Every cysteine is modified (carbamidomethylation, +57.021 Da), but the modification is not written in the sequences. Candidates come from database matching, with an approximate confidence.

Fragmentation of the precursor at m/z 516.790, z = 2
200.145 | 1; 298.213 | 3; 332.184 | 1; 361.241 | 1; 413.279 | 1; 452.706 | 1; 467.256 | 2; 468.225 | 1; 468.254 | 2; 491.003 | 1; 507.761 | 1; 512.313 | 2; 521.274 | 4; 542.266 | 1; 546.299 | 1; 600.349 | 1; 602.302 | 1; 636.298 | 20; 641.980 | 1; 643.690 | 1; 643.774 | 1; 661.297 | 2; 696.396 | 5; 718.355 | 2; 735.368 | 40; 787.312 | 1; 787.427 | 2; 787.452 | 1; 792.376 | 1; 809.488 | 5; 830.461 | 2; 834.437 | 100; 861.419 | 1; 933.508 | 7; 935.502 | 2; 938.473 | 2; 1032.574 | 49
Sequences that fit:
* VVVVDCK[hydroxyisobutyryl]K [moderate, 80%]
* VVVVDCKK[hydroxyisobutyryl] [very weak, 10%]
The fragments leave the site open.
Source protein: Mitochondrial import inner membrane translocase subunit TIM50 (Timm50, Q9D880) | Position in protein: 244-251 | Protein's organism: Mus musculus
Ions assigned, assuming the first: 361.241 is y2 +K[hydroxyisobutyryl]K; 521.274 is y3 +C; 636.298 is y4 +D; 735.368 is y5 +V; 834.437 is y6 +V; 933.508 is y7 +V; 467.256 is y7(2+); 298.213 is b3 +VVV; 512.313 is b5 +VD; 718.355 is y5-17; 1032.574 is precursor

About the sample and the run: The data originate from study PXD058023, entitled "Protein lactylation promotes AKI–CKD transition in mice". The biological source of the sample is Mus musculus. Sample details: material: kidney. Proteins were subjected to digestion with trypsin. MS used: timsTOF Pro. Where isotope peaks gave a fragment's charge, it was converted to its singly charged m/z.